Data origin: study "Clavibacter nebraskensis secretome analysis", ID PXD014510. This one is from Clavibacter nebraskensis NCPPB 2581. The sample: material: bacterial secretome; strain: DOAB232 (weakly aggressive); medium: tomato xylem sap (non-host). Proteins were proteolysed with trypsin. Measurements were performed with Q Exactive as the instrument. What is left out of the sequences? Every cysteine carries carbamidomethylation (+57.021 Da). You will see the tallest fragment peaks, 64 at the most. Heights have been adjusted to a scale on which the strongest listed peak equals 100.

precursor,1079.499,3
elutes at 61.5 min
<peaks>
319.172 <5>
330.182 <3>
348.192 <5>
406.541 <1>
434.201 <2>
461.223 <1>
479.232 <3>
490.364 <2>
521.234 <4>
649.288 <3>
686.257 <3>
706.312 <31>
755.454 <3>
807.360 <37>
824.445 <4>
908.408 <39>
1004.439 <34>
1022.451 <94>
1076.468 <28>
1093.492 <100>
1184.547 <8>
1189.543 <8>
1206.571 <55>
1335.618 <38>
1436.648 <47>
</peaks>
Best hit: VFTMVANSFLAEGGDNFTELANTTGQSDSGR
Confidence in the match: 90%
Modified residues: none
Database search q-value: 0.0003
Species: Clavibacter nebraskensis
Measured neutral mass: 3235.475 Da
Residues whose order the peaks leave open: V1-T3, V5-F17, S29-R31
Assigned peaks:
<peaks>
319.172 <5> (y3)
330.182 <3> (b3-H2O)
348.192 <5> (b3)
406.541 <1> (unknown)
434.201 <2> (y4)
461.223 <1> (b4-H2O)
479.232 <3> (b4)
490.364 <2> (unknown)
521.234 <4> (y5)
649.288 <3> (y6)
686.257 <3> (unknown)
706.312 <31> (y7)
755.454 <3> (unknown)
807.360 <37> (y8)
824.445 <4> (unknown)
908.408 <39> (y9)
1004.439 <34> (y10-H2O)
1022.451 <94> (y10)
1076.468 <28> (y11-NH3)
1093.492 <100> (y11)
1184.547 <8> (unknown)
1189.543 <8> (y12-NH3)
1206.571 <55> (y12)
1335.618 <38> (y13)
1436.648 <47> (y14)
</peaks>